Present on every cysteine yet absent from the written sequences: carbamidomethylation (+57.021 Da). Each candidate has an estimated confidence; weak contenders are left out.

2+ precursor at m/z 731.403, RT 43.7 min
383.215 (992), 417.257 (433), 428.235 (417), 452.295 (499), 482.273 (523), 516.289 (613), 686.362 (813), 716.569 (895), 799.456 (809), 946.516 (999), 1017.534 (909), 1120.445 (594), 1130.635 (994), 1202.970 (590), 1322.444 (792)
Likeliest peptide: LAM[Oxidation]LAFLGFVVQH
Estimated confidence: 99%
Modifications: oxidation on M3
Formula: C70H108N16O16S
Calculated monoisotopic mass: 1460.7850 Da
Share of listed intensity explained: 44%
Cleavages seen: 5 of 12
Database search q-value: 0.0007
Observed mass: 1460.791 Da
Specificity: one end was not made by the enzyme
Stretches of unproven order: L1-M3, L4-A5, G8-F9, V10-H13
Ions assigned:
383.215 992 none
417.257 433 none
428.235 417 none
452.295 499 none
482.273 523 y4
516.289 613 b5
686.362 813 y6
716.569 895 none
799.456 809 y7
946.516 999 y8
1017.534 909 none
1120.445 594 none
1130.635 994 y10
1202.970 590 none
1322.444 792 none

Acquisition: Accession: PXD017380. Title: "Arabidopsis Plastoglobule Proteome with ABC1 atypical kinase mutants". Sample origin: Arabidopsis thaliana. The study asks how loss of ABC1 atypical kinases changes the protein composition of chloroplast plastoglobules and thylakoids in Arabidopsis. Wild type and null mutants abc1k1, abc1k3 and abc1k6 were grown on soil, and plastoglobule and thylakoid proteins were separated on two gels (biological replicates). Each lane was cut into gel slices and analysed by label-free LC-MS/MS. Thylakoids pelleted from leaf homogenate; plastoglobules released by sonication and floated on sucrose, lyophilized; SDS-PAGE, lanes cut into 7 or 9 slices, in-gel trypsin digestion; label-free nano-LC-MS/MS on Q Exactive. Experimental condition: strain: Col-0; time: 2.5 weeks growth; medium: soil, 16 hour photoperiod. Enzyme: trypsin. The spectra were recorded on Q Exactive.